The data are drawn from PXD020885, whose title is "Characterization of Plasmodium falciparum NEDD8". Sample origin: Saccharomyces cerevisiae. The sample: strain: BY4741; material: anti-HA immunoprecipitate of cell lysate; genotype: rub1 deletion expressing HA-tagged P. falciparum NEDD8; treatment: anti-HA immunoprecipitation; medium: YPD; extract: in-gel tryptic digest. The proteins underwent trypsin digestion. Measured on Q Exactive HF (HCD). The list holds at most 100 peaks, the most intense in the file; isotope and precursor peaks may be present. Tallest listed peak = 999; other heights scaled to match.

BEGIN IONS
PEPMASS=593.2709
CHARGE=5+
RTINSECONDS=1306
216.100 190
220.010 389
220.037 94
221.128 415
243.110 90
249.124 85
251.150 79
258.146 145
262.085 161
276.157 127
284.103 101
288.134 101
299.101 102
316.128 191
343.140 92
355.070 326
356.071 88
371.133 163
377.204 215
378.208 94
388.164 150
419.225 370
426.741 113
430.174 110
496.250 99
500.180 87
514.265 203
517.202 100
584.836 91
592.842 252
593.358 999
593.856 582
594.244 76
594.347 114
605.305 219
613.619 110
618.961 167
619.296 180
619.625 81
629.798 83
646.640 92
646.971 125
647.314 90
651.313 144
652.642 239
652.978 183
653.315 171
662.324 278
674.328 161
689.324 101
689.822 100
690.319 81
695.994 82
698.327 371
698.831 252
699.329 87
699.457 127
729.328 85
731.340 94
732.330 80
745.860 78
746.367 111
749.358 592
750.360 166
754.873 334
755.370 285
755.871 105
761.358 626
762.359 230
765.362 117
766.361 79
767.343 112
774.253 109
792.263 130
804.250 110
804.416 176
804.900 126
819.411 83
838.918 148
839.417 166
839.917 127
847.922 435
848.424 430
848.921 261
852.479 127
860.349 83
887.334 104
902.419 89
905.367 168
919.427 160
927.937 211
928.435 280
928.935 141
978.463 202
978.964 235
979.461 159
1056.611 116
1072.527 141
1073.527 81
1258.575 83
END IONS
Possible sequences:
  SNWEAGNTFTC(+57.02)SVLHE(+57.02)GLHNHHTEK | 70%
  other | 30%
Neutral mass: 2961.318 Da
Ions assigned:
276.157 y(2)
377.204 y(3)
514.265 y(4)
651.313 y(5)
765.362 y(6)
902.419 y(7)
1072.527 y(9)
1258.575 y(10)
629.798 y(10) 2+
698.327 y(11) 2+
754.873 y(12) 2+
804.416 y(13) 2+
847.922 y(14) 2+
927.937 y(15) 2+
618.961 y(15) 3+
978.463 y(16) 2+
652.642 y(16) 3+
388.164 b(3)
517.202 b(4)
860.349 b(8)
258.146 y(2)-H2O
496.250 y(4)-H2O
249.124 y(4)-NH3 2+
689.324 y(11)-H2O 2+
745.860 y(12)-H2O 2+
746.367 y(12)-NH3 2+
838.918 y(14)-H2O 2+
839.417 y(14)-NH3 2+
919.427 y(15)-NH3 2+
371.133 b(3)-NH3
500.180 b(4)-NH3
243.110 internal-AGN
430.174 internal-NWE
378.208 y(3) M+1
619.296 y(15) 3+ M+1
652.978 y(16) 3+ M+1
653.315 y(16) 3+ M+2
689.822 y(11)-H2O 2+ M+1
690.319 y(11)-H2O 2+ M+2
698.831 y(11) 2+ M+1
699.329 y(11) 2+ M+2
755.370 y(12) 2+ M+1
755.871 y(12) 2+ M+2
766.361 y(6) M+1
839.917 y(14)-NH3 2+ M+1
848.424 y(14) 2+ M+1
848.921 y(14) 2+ M+2
928.435 y(15) 2+ M+1
928.935 y(15) 2+ M+2
978.964 y(16) 2+ M+1
979.461 y(16) 2+ M+2
1073.527 y(9) M+1